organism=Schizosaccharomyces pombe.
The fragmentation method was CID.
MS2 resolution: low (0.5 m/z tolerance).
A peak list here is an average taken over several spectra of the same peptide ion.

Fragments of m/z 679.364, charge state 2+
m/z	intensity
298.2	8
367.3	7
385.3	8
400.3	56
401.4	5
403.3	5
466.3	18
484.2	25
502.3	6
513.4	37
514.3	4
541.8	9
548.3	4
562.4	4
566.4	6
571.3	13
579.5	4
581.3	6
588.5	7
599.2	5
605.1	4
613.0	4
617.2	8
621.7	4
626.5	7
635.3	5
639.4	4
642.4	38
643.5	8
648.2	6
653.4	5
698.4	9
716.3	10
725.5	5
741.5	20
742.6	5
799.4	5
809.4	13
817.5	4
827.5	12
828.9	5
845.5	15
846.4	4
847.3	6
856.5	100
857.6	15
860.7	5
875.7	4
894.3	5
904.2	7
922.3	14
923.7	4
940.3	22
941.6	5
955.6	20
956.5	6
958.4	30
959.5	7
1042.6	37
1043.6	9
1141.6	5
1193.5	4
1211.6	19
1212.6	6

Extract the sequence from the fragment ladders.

Precursor m/z 679.364 at 2+ works out to 1356.713 Da neutral mass.

The y series is read from the C-terminus and starts from water plus a proton (19.018):
y(n) 400.3: +381.3 = residues left unassigned
y(n) 513.4: +113.1 = L/I
y(n) 642.4: +129.0 = E
y(n) 741.5: +99.1 = V
y(n) 856.5: +115.0 = D
y(n) 955.6: +99.1 = V
y(n) 1042.6: +87.0 = S
y(n) 1141.6: +99.0 = V
Subtracting the last y ion from MH+: 216.1 = a mass that would fit C + L/I, or D + T, or E + S

Reading from the N-terminal end, the b series starts at a proton (1.007):
b(n) 403.3: +402.3 = residues left unassigned
b(n) 502.3: +99.0 = V
b(n) 617.2: +114.9 = D
b(n) 716.3: +99.1 = V
b(n) 845.5: +129.2 = E
b(n) 958.4: +112.9 = L/I
b(n) 1211.6: +253.2 = a mass that would fit P + R
From the final b ion to the whole peptide (MH+ minus water): 128.1 = K/Q

Together the steps give [216.1]VSVDVEL[253.2](K/Q), with each open stretch written as its mass. Read L as L or I.

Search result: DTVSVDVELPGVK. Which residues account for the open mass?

216.1: DT, 216.075 by calculation
253.2: PGV, 253.143 by calculation
Total: 1356.714 Da calculated, 1356.713 Da from the precursor.

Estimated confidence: 0.99
Peak annotations:
  298.2 b3-H2O
  385.3 b4-H2O
  400.3 y4
  401.4 y4+i
  403.3 b4
  484.2 b5-H2O
  502.3 b5
  513.4 y5
  514.3 y5+i
  571.3 y11²⁺
  599.2 b6-H2O
  617.2 b6
  642.4 y6
  643.5 y6+i
  698.4 b7-H2O
  716.3 b7
  741.5 y7
  742.6 y7+i
  827.5 b8-H2O
  845.5 b8
  846.4 b8+i
  856.5 y8
  857.6 y8+i
  955.6 y9
  956.5 y9+i
  958.4 b9
  959.5 b9+i
  1042.6 y10
  1043.6 y10+i
  1141.6 y11
  1211.6 b12
  1212.6 b12+i